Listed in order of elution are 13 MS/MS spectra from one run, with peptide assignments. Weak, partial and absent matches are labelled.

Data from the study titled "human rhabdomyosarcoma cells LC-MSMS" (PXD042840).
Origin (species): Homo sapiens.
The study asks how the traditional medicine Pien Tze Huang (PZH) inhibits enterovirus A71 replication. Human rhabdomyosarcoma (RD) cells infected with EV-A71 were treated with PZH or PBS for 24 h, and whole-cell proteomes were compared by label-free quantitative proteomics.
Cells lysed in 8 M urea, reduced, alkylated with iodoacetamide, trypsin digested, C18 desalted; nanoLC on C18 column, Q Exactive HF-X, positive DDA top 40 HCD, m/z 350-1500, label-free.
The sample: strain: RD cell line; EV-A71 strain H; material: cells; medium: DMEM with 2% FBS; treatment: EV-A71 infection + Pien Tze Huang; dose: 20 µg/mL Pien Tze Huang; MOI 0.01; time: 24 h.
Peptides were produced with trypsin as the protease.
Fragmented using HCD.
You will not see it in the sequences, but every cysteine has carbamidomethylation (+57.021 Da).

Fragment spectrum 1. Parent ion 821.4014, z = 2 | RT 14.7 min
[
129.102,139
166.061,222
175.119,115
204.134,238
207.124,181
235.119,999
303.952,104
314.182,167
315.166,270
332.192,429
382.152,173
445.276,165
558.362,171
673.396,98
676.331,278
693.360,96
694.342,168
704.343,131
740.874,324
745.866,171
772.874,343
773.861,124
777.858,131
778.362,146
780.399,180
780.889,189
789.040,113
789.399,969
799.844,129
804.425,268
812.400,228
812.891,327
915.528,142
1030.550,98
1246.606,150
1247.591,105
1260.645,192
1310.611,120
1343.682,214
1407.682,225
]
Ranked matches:
1. PHM(ox)TEDNKDLIQGK	99%
Elemental formula: C68H112N20O25S
Precursor error: +3.3 ppm
Bond coverage: 10 of 13
Species: Homo sapiens
Fragment annotation:
b2	235.119
precursor-CH4SO++	789.399
y3	332.192
y13++	772.874
precursor-NH3++	812.891
y13-CH4SO++	740.874
y3-NH3	315.166
y2	204.134
precursor-H2O++	812.400
y12	1407.682
y12-CH4SO	1343.682
y11	1260.645
a2	207.124
b3	382.152
y5	558.362
y3-H2O	314.182
y4	445.276
b11-CH4SO	1246.606
y8	915.528
y1-H2O	129.102
y12++	704.343
b11	1310.611
y6	673.396
y9	1030.550

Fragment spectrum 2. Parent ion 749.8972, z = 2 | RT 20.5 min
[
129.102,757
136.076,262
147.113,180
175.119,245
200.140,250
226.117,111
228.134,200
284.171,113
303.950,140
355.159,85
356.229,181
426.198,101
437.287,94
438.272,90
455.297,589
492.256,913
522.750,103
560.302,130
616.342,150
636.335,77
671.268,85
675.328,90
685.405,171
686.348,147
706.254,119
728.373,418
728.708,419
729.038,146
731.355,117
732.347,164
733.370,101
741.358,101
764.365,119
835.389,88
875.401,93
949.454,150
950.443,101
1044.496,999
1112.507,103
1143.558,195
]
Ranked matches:
1. NLKVPSGQN(deam)ADVQK	90%
Elemental formula: C63H107N19O23
Precursor error: +0.8 ppm
Bond coverage: 6 of 13
Species: Homo sapiens
Fragment annotation:
y10	1044.496
y1-H2O	129.102
b4	455.297
a2	200.140
b2	228.134
y11	1143.558
b3	356.229
y1	147.113
y5	560.302
y10++	522.750
b4-H2O	437.287
y6	675.328
b4-NH3	438.272
y12++	636.335

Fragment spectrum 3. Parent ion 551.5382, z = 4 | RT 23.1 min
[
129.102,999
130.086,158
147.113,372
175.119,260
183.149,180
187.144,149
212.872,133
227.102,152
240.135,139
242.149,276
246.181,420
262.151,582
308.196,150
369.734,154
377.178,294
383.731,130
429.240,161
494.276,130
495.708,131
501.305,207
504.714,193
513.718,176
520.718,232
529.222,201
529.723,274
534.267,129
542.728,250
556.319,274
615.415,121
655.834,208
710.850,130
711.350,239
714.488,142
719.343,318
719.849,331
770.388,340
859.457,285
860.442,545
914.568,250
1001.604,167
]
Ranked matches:
1. RSPSKPLPEVTDEYKN(deam)DVK	50%
Fragment annotation:
y1-H2O	129.102
y2	246.181
y1	147.113
y12++ isotope	719.849
y12++	719.343
b5	556.319
y1-NH3	130.086
b7++	383.731

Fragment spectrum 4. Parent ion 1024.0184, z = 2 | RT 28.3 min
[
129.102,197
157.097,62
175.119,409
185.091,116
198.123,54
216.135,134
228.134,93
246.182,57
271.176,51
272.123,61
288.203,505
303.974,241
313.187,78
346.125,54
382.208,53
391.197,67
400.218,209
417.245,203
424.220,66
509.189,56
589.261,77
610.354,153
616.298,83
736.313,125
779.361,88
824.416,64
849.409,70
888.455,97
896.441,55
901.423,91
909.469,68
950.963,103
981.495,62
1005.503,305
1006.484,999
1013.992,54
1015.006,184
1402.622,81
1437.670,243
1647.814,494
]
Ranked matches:
1. SPSKPLPEVTDEYKN(deam)DVK	80%
Fragment annotation:
y14	1647.814
y12	1437.670
b4	400.218
y1-H2O	129.102
precursor-H2O++	1015.006
b6	610.354
b2	185.091
b17++	950.963
y15++	888.455
b16++	901.423
internal PSK	313.187
y14++	824.416
a2	157.097
b3	272.123
y2	246.182
internal TDEY	509.189
y7	896.441
internal TDE	346.125
b4-H2O	382.208

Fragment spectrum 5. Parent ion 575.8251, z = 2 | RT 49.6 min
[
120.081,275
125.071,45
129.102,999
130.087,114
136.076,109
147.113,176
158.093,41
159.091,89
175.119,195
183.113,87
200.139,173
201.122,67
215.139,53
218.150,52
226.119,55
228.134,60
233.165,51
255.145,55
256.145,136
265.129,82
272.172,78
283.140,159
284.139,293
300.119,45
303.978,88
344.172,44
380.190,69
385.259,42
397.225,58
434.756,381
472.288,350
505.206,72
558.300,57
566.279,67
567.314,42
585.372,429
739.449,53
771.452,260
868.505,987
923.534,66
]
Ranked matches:
1. GN(-nh3)KPWISLPR	70%
Fragment annotation:
y7	868.505
y5	585.372
y7++	434.756
y4	472.288
internal PW	284.139
y6	771.452
y1	175.119
b3	283.140
internal PW-CO	256.145
imm(W)	159.091
internal IS-H2O	183.113
b3-H2O	265.129
y2	272.172
b4	380.190
internal IS	201.122
internal PWI	397.225
internal N(-nh3)K	226.119
a3	255.145
y3	385.259
precursor-NH3++	567.314
y1-NH3	158.093

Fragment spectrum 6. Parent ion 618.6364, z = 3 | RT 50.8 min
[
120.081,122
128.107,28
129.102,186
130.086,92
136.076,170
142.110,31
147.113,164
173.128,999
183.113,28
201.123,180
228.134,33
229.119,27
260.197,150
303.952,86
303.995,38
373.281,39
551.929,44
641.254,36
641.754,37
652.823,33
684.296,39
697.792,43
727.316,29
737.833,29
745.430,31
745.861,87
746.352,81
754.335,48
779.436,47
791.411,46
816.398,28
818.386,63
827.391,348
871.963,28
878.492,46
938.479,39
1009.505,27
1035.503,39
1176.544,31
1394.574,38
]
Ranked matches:
1. SIYGEKFEDENFILK with a sodium ion in place of a proton (+21.982 Da) (unlocalised)	90%
Species: Homo sapiens
Fragment annotation:
a2	173.128
y13++	827.391
y1-H2O	129.102
b2	201.123
imm(Y)	136.076
y1	147.113
y2	260.197
imm(F)	120.081
y1-NH3	130.086
y12++	745.861
y13-H2O++	818.386
y13+++	551.929
y3	373.281
y10++	652.823
y9	1176.544
y6-H2O	745.430
b2-H2O	183.113

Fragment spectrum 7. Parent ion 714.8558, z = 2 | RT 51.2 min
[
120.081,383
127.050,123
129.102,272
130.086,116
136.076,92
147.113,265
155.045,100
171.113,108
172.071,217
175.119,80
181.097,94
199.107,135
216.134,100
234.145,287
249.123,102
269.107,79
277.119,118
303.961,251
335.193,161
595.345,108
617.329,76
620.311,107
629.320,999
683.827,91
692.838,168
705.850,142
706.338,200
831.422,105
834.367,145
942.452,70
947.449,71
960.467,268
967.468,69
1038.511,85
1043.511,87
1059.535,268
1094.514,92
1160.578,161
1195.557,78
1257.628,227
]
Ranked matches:
1. GNPTVEVDLFTSK and a sodium ion in place of a proton (+21.982 Da), position not fixed by the fragments	90%
Species: Homo sapiens
Fragment annotation:
y11++	629.320
imm(F)	120.081
y2	234.145
y1-H2O	129.102
y8	960.467
y9	1059.535
y1	147.113
y11	1257.628
b2	172.071
precursor-NH3++	706.338
y3	335.193
y10	1160.578
b8	834.367
precursor-H2O++	705.850
internal PT	199.107
y1-NH3	130.086
internal PT-CO	171.113
y5	595.345
y11-H2O++	620.311
y7	831.422
internal FT	249.123
b2-NH3	155.045
y2-H2O	216.134
internal PT-H2O	181.097
b10	1094.514
b11	1195.557
b9	947.449
y8-H2O	942.452

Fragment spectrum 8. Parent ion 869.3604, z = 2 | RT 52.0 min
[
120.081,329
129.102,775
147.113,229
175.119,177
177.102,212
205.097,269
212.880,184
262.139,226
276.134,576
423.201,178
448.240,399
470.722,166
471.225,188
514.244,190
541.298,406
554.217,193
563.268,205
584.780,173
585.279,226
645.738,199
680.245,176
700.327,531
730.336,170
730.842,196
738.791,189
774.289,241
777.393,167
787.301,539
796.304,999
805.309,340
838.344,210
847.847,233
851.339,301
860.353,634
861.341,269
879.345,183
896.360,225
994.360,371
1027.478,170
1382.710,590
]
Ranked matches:
1. GFAFVTFDDHDSVDK + a calcium ion in place of two protons (+37.947 Da) (site open)	90%
Fragment annotation:
b14++	796.304
y1-H2O	129.102
precursor-H2O++	860.353
b3	276.134
b14-H2O++	787.301
y6	700.327
y4	448.240
imm(F)	120.081
b2	205.097
y1	147.113
y2	262.139
a2	177.102
y5	563.268
b11++	645.738
b13++	738.791
b4	423.201
b12-H2O++	680.245

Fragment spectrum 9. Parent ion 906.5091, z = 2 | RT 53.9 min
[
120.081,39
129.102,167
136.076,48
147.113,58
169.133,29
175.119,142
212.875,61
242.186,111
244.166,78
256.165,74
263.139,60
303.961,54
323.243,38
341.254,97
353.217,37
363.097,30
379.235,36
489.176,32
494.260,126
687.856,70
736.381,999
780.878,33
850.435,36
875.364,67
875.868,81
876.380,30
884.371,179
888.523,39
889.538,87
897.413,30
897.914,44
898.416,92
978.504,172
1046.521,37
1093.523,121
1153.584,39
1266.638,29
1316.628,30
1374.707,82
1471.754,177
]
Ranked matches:
1. LKVPPAIN(deam)QFTQALDR	90%
Elemental formula: C82H134N22O24
Precursor error: +5.2 ppm
Bond coverage: 7 of 15
Species: Homo sapiens
Fragment annotation:
y13++	736.381
y13	1471.754
y8	978.504
y1	175.119
internal PPAIN(deam)	494.260
y9	1093.523
b2	242.186
b3	341.254
y12	1374.707
y12++	687.856
imm(F)	120.081
b3-H2O	323.243
y7	850.435
internal PPAI	379.235

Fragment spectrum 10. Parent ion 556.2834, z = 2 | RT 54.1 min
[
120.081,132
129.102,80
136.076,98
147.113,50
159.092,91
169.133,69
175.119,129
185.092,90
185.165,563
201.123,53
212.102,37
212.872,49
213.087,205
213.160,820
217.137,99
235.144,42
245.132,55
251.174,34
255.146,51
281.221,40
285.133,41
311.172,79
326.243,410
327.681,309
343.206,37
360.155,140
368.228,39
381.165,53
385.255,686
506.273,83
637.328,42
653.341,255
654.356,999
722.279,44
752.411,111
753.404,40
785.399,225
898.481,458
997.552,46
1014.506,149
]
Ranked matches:
1. PDFVFYAPR	99%
Elemental formula: C55H74N12O13
Precursor error: +2.2 ppm
Bond coverage: 7 of 8
Fragment annotation:
y5	653.341
b2	213.087
y8	1014.506
b3	360.155
imm(F)	120.081
y1	175.119
y6	752.411
imm(Y)	136.076
a2	185.092
y4	506.273
y2-NH3	255.146
y3	343.206

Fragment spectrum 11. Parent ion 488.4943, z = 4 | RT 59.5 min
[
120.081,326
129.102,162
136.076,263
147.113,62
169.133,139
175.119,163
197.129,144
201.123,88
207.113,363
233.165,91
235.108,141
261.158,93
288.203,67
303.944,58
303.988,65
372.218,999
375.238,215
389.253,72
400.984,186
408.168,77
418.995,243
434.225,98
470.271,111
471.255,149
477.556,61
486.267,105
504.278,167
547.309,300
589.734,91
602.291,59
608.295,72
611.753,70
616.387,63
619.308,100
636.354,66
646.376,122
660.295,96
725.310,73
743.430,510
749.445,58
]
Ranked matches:
1. KLFIGGLSFETTDESLR, carrying a calcium ion in place of two protons (+37.947 Da) at an undetermined site	90%
Fragment annotation:
imm(F)	120.081
y3	375.238
y4	504.278
y1	175.119
y4-H2O	486.267
y5	619.308
y13++	725.310
b3	389.253
y10++	611.753
y2	288.203
b6	616.387

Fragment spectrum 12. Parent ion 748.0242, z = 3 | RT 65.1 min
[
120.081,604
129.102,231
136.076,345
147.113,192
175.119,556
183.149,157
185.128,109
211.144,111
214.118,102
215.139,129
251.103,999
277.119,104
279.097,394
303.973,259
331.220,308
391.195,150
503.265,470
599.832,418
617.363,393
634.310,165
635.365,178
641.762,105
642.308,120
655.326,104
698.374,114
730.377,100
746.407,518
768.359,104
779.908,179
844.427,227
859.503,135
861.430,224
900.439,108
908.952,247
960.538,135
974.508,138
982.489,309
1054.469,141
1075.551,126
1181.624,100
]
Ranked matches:
1. DYFEEYGKIDTIEIITDR and a sodium ion in place of a proton (+21.982 Da), position not fixed by the fragments	90%
Species: Homo sapiens
Fragment annotation:
a2	251.103
imm(F)	120.081
y1	175.119
y6	746.407
b2	279.097
y5	617.363
imm(Y)	136.076
y16++	982.489
y15++	908.952
y14++	844.427
y13++	779.908
y3	391.195
y8	960.538
internal TI	215.139
y12++	698.374
y15-NH3++	900.439
b10++	641.762
y16+++	655.326
internal FE	277.119

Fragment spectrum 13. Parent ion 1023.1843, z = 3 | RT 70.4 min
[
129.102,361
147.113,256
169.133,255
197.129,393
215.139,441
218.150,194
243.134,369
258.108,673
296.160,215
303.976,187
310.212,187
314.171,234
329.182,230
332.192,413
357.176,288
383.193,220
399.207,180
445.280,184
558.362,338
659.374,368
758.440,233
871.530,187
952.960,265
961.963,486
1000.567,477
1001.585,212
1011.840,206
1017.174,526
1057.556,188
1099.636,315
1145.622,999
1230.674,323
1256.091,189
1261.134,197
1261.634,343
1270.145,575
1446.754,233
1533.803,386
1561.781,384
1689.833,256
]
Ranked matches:
1. ELASQPDVDGFLVGGASLKPEFVDIINAK, carrying a calcium ion in place of two protons (+37.947 Da) at an undetermined site	40%
Fragment annotation:
y10	1145.622
y24++	1270.145
precursor-H2O+++	1017.174
b19++	961.963
y19-H2O++	1000.567
a2	215.139
y3	332.192
b2	243.134
y1-H2O	129.102
y24-NH3++	1261.634
y5	558.362
b19-H2O++	952.960
y1	147.113
b3	314.171
internal GASL	329.182
b4-H2O	383.193
b3-H2O	296.160
y24-H2O++	1261.134
y2	218.150
y4	445.280